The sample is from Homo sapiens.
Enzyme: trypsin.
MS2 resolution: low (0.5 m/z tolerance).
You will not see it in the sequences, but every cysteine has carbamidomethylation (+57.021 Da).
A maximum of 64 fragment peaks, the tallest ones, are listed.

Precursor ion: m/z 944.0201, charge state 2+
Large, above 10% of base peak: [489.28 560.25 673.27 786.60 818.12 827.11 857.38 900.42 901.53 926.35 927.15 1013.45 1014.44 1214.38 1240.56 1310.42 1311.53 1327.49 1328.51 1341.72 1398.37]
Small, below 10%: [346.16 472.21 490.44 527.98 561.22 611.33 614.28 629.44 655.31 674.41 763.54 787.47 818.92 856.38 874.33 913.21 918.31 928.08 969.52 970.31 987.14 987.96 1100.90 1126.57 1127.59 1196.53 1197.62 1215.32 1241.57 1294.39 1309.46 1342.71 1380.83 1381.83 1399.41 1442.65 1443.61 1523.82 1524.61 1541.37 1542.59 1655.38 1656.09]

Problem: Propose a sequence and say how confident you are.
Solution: FSPLTTNLINLLAE[Methyl]NGR 0.90

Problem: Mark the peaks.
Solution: [(346.16, "y3"), (472.21, "y4-NH3"), (489.28, "y4"), (490.44, "y4 isotope"), (560.25, "y5"), (561.22, "y5 isotope"), (629.44, "b6-H2O"), (655.31, "y6-H2O"), (673.27, "y6"), (674.41, "y6 isotope"), (786.60, "y7"), (787.47, "y7 isotope"), (818.12, "y15-H2O(2+)"), (827.11, "y15(2+)"), (856.38, "b8-H2O"), (857.38, "b8-NH3"), (874.33, "b8"), (900.42, "y8"), (901.53, "y8 isotope"), (969.52, "b9-H2O"), (970.31, "b9-NH3"), (1013.45, "y9"), (1014.44, "y9 isotope"), (1126.57, "y10"), (1127.59, "y10 isotope"), (1196.53, "b11-H2O"), (1197.62, "b11-NH3"), (1214.38, "b11"), (1215.32, "b11 isotope"), (1240.56, "y11"), (1241.57, "y11 isotope"), (1327.49, "b12"), (1328.51, "b12 isotope"), (1341.72, "y12"), (1342.71, "y12 isotope"), (1380.83, "b13-H2O"), (1381.83, "b13-NH3"), (1442.65, "y13"), (1443.61, "y13 isotope"), (1523.82, "b14-H2O")]

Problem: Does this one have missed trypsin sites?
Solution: No missed sites.

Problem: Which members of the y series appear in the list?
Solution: y3, y4, y5, y6, y7, y8, y9, y10, y11, y12, y13 and y15.

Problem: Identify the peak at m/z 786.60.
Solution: The ion y7 gives the peak at m/z 786.60; it corresponds to the last 7 residues (LLAENGR), charge 1+.

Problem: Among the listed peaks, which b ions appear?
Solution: b8, b11 and b12.